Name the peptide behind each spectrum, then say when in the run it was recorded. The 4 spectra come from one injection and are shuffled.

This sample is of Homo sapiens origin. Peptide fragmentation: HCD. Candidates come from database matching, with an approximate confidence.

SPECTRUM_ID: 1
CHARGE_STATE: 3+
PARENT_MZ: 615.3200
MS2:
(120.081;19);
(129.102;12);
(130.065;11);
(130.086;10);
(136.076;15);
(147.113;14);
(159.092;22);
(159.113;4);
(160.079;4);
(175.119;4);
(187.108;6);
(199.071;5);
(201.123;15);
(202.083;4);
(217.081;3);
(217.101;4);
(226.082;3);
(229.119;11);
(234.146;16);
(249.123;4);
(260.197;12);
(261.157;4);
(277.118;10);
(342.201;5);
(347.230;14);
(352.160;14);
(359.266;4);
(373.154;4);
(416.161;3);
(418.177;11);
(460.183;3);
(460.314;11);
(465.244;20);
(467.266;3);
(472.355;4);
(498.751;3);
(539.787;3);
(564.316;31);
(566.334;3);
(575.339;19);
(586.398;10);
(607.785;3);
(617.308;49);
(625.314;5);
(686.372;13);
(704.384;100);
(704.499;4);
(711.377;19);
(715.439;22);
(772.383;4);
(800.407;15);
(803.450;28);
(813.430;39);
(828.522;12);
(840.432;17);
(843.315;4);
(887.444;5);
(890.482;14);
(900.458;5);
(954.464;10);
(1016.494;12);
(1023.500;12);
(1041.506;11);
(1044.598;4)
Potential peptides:
- N(+0.98)VHLVFENSVEDILSK (confidence 99%)
Ions assigned:
ion	m/z
imm. F	120.081
y1-H2O+	129.102
y1-NH3+	130.086
y1+	147.113
a2+	187.108
int LS	201.123
int NS	202.083
int VE	229.119
y2+	234.146
int FE-CO	249.123
int FE	277.118
int DIL	342.201
y3+	347.230
b3+	352.160
y4+	460.314
b4+	465.244
b5+	564.316
y5+	575.339
y6-H2O+	686.372
y6+	704.384
b6+	711.377
y7+	803.450
b7+	840.432
y8+	890.482
b8+	954.464
b9-H2O+	1023.500
b9+	1041.506
RT (min): 58.9

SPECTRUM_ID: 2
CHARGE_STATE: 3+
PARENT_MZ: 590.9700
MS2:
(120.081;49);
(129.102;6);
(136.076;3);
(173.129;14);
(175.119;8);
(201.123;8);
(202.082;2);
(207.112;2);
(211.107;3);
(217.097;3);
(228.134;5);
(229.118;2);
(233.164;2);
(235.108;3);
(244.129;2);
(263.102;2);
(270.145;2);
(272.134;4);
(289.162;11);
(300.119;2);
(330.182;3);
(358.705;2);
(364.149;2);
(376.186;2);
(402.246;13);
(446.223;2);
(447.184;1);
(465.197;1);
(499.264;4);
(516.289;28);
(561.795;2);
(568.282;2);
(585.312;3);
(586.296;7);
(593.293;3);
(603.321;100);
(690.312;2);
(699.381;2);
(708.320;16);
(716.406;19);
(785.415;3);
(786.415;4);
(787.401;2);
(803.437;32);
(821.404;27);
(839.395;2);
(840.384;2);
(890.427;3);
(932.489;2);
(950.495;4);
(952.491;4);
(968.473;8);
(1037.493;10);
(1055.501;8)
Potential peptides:
- KDTTFDLFSISNINR (confidence 99%)
Ions assigned:
ion	m/z
imm. F	120.081
int SI-CO	173.129
y1+	175.119
int SI	201.123
int SN	202.082
int FS-CO	207.112
int FS-H2O	217.097
int NI	228.134
int DL	229.118
int FS	235.108
b2+	244.129
int FD	263.102
y2-NH3+	272.134
y2+	289.162
y6++	358.705
int TFD	364.149
int FDL	376.186
y3+	402.246
b4+	446.223
int DTTF	465.197
y4-NH3+	499.264
y4+	516.289
y5-H2O+	585.312
y5-NH3+	586.296
b5+	593.293
y5+	603.321
b6-H2O+	690.312
y6-NH3+	699.381
b6+	708.320
y6+	716.406
y7-NH3+	786.415
y7+	803.437
b7+	821.404
y8-H2O+	932.489
b8+	968.473
b9-H2O+	1037.493
b9+	1055.501
RT (min): 51.9

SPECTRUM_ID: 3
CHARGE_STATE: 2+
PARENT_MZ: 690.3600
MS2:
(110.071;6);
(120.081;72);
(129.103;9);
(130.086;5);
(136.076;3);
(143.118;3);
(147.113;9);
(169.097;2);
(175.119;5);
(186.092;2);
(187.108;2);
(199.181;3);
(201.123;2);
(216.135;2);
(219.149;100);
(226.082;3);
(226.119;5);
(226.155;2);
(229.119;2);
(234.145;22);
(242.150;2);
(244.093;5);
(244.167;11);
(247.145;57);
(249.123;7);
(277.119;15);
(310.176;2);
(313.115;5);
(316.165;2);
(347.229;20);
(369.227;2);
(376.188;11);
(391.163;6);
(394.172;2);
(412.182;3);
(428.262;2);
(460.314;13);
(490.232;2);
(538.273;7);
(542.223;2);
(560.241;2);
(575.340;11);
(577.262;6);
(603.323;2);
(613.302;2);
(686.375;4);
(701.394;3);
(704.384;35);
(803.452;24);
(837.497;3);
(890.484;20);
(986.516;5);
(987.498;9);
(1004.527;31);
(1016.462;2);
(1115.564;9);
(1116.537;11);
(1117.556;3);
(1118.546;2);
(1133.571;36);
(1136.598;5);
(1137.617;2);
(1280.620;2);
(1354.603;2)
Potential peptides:
- VFENSVEDILSK (confidence 90%)
Ions assigned:
ion	m/z
imm. F	120.081
y1-H2O+	129.103
y1-NH3+	130.086
y1+	147.113
int SV-H2O	169.097
int SV	187.108
int LS	201.123
y2-H2O+	216.135
a2+	219.149
int EN-H2O	226.082
int VE	229.119
y2+	234.145
int EN	244.093
b2+	247.145
int FE-CO	249.123
int FE	277.119
y3+	347.229
b3+	376.188
int FEN	391.163
y4+	460.314
b4+	490.232
b5-NH3+	560.241
y5+	575.340
b5+	577.262
y6-H2O+	686.375
y6+	704.384
y7+	803.452
y8+	890.484
y9-H2O+	986.516
y9-NH3+	987.498
y9+	1004.527
b9-NH3+	1016.462
y10-H2O+	1115.564
y10-NH3+	1116.537
y10+	1133.571
RT (min): 46.8

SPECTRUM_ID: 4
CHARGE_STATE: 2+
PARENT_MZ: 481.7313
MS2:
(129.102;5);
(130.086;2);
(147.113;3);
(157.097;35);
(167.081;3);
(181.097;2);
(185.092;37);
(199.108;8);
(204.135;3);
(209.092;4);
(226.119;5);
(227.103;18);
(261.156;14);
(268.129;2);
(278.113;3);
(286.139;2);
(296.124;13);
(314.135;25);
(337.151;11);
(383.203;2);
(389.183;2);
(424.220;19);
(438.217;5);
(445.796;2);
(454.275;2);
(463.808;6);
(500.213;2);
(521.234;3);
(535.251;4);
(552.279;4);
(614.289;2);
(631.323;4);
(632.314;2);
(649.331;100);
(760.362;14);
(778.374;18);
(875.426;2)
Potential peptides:
- SPEPQYGGK (confidence 99%)
Ions assigned:
ion	m/z
y1-H2O+	129.102
y1-NH3+	130.086
y1+	147.113
a2+	157.097
b2-H2O+	167.081
b2+	185.092
int PE-CO	199.108
y2+	204.135
int PE-H2O	209.092
int PQ	226.119
int PE	227.103
y3+	261.156
y5-NH3++	268.129
int YGG	278.113
a3+	286.139
b3-H2O+	296.124
b3+	314.135
int PQY	389.183
y4+	424.220
y8++	438.217
b5-H2O+	521.234
y5-NH3+	535.251
y5+	552.279
y6+	649.331
y7-H2O+	760.362
y7+	778.374
y8+	875.426
RT (min): 21.1